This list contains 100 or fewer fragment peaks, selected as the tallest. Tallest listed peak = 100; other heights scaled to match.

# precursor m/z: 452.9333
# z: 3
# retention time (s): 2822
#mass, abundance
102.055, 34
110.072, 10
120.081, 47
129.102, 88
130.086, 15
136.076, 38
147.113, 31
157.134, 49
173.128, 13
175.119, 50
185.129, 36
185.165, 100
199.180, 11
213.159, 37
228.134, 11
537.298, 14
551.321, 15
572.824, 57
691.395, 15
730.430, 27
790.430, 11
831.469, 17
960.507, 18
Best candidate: LVALETGIQKER - 0.99
PTMs: none
Elemental formula: C59H105N17O19
Explained intensity: 59%
Backbone bonds with an ion: 6 of 11
Protein match: Pleckstrin homology-like domain family B member 1 (PHLDB1, Q86UU1)
Residues: 780-791
Fragment assignments:
175.119: y1
730.430: y6
831.469: y7
960.507: y8
537.298: y9++
572.824: y10++
213.159: b2
185.165: a2
157.134: int(AL-CO)
185.129: int(AL)
102.055: imm(E)

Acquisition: The study covers Homo sapiens and Mus musculus. Recorded for this sample: material: fetal cortex; time: third trimester; extract: postsynaptic density fraction. Protease for the digest: trypsin. MS2 spectra: HCD, acquired on Q Exactive.